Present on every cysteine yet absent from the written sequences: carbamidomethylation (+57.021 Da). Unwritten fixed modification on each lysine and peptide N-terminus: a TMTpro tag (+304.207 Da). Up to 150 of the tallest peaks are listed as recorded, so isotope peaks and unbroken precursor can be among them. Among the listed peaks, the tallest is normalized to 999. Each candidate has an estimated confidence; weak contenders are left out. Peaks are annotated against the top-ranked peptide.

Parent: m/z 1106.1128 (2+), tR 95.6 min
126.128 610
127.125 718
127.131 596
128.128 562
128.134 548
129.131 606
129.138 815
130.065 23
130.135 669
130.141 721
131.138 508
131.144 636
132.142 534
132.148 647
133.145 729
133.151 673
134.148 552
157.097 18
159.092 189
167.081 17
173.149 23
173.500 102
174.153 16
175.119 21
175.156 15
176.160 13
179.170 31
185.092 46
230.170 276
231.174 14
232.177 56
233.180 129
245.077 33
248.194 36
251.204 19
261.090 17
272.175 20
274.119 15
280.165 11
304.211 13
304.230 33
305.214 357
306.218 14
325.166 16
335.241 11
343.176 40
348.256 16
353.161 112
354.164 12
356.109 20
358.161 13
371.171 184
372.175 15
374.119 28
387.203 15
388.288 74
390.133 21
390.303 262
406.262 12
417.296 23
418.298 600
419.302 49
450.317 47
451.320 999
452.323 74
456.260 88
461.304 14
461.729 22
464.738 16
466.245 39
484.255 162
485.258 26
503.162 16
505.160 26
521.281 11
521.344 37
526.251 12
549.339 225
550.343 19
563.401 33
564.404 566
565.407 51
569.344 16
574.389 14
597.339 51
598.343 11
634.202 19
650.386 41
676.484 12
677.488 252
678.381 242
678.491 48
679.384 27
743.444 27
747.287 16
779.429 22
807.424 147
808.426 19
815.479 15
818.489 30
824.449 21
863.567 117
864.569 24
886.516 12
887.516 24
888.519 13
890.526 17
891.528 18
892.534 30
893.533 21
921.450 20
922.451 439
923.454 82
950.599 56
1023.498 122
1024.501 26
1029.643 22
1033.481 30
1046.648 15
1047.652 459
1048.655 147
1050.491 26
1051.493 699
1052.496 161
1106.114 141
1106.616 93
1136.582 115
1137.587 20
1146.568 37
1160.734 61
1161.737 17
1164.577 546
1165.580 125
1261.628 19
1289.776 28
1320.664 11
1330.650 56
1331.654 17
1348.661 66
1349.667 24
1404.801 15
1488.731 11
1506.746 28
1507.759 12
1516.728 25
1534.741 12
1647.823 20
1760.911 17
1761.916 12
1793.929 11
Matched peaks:
- 451.320: y1 +K
- 564.404: y2 +I
- 677.488: y3 +I
- 863.567: y4 +W
- 950.599: y5 +S
- 1047.652: y6 +P
- 1160.734: y7 +L
- 1289.776: y8 +E
- 1404.801: y9 +D
- 1793.929: y12 +MEE
- 418.298: b1 +L
- 549.339: b2 +M
- 678.381: b3 +E
- 807.424: b4 +E
- 922.451: b5 +D
- 1051.493: b6 +E
- 1164.577: b7 +L
- 1261.628: b8 +P
- 1348.661: b9 +S
- 1534.741: b10 +W
- 1647.823: b11 +I
- 1760.911: b12 +I
- 1029.643: y6-H2O
- 1033.481: b6-H2O
- 1146.568: b7-H2O
- 1330.650: b9-H2O
- 1516.728: b10-H2O
- 390.303: a1
- 521.344: a2
- 650.386: a3
- 779.429: a4
- 1023.498: a6
- 1136.582: a7
- 1320.664: a9
- 1506.746: a10
- 1106.114: prec(2+)
- 157.097: int(PS-CO)
- 167.081: int(PS-H2O)
- 185.092: int(PS)
- 245.077: int(ED)
- 261.090: int(ME)
- 274.119: int(SW)
- 353.161: int(PSW-H2O)
- 356.109: int(EED-H2O)
- 358.161: int(DEL)
- 371.171: int(PSW)
- 374.119: int(EED)
- 387.203: int(SWI)
- 390.133: int(MEE)
- 484.255: int(LPSW)
- 503.162: int(EEDE)
- 505.160: int(MEED)
- 597.339: int(PSWII)
- 159.092: immonium W
- 305.214: whole tag
- 126.128: reporter
- 127.125: reporter
- 127.131: reporter
- 128.128: reporter
- 128.134: reporter
- 129.131: reporter
- 129.138: reporter
- 130.135: reporter
- 130.141: reporter
- 131.138: reporter
- 131.144: reporter
- 132.142: reporter
- 132.148: reporter
- 133.145: reporter
- 133.151: reporter
- 134.148: reporter
- 306.218: whole tag isotope
- 354.164: int(PSW-H2O) isotope
- 372.175: int(PSW) isotope
- 419.302: b1 isotope
- 452.323: y1 isotope
- 485.258: int(LPSW) isotope
- 550.343: b2 isotope
- 565.407: y2 isotope
- 598.343: int(PSWII) isotope
- 678.491: y3 isotope
- 679.384: b3 isotope
- 808.426: b4 isotope
- 864.569: y4 isotope
- 923.454: b5 isotope
- 1024.501: a6 isotope
- 1048.655: y6 isotope
- 1052.496: b6 isotope
- 1106.616: prec(2+) isotope
- 1137.587: a7 isotope
- 1161.737: y7 isotope
- 1165.580: b7 isotope
- 1331.654: b9-H2O isotope
- 1349.667: b9 isotope
- 1507.759: a10 isotope
- 1761.916: b12 isotope
Match: LMEEDELPSWIIK (prob. 99%)
Molecular formula: C89[13C]14H165N17[15N]4O29S; Calculated monoisotopic mass: 2210.2154 Da; Precursor error: -2.0 ppm; Matched intensity: 92%; Cleavages seen: 12 of 12; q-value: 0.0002; Precursor neutral mass: 2210.211 Da; Order not fixed by the main ion series: none

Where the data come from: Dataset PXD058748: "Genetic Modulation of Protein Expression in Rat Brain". Sample organism: Rattus norvegicus. Experimental condition: material: whole brain. Digested with trypsin. Acquisition: HCD on Orbitrap Fusion.